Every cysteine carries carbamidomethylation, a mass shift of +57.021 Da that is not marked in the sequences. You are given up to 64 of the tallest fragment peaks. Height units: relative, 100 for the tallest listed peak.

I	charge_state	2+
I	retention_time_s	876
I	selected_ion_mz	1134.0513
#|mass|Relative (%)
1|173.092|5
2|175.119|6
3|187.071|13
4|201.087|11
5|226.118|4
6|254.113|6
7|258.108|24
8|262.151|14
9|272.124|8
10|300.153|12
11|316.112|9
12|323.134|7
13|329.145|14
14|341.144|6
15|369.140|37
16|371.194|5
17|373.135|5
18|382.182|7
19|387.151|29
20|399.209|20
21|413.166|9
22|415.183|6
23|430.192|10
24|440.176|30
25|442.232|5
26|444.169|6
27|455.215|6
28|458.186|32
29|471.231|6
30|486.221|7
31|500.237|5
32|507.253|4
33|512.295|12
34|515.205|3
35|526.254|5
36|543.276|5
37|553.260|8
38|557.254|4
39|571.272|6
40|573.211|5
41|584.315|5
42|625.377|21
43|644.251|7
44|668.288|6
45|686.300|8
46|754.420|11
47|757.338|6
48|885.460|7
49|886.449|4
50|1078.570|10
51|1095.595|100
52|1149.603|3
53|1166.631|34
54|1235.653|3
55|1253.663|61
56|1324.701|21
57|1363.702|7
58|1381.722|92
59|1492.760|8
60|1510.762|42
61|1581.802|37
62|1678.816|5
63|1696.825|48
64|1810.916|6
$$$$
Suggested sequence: EAADAIDAEGASAPLMELLHSR
Estimated probability: 99%
Not ruled out: -
PTMs: none; Formula: C95H155N27O35S; Error: -0.8 ppm; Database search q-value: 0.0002
Annotation:
173.09  a2
175.12  y1
187.07  int AD
201.09  b2
254.11  b3-H2O
258.11  int AAD
262.15  y2
272.12  b3
300.15  int DAI
316.11  int DAE
329.15  int AADA
369.14  b4-H2O
371.19  int ADAI
373.14  int DAEG
382.18  y3-NH3
387.15  b4
399.21  y3
415.18  int DAID
430.19  a5
440.18  b5-H2O
458.19  b5
512.30  y4
543.28  a6
553.26  b6-H2O
571.27  b6
625.38  y5
668.29  b7-H2O
686.30  b7
754.42  y6
757.34  b8
885.46  y7
1078.57  y9-NH3
1095.60  y9
1149.60  y10-NH3
1166.63  y10
1235.65  y11-H2O
1253.66  y11
1324.70  y12
1363.70  y13-H2O
1381.72  y13
1492.76  y14-H2O
1510.76  y14
1581.80  y15
1678.82  y16-H2O
1696.83  y16

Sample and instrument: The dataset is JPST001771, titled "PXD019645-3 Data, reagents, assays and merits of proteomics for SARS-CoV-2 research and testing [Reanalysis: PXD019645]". Sample conditions: material: cells. Cleavage enzyme: trypsin. Which instrument? Orbitrap Fusion Lumos.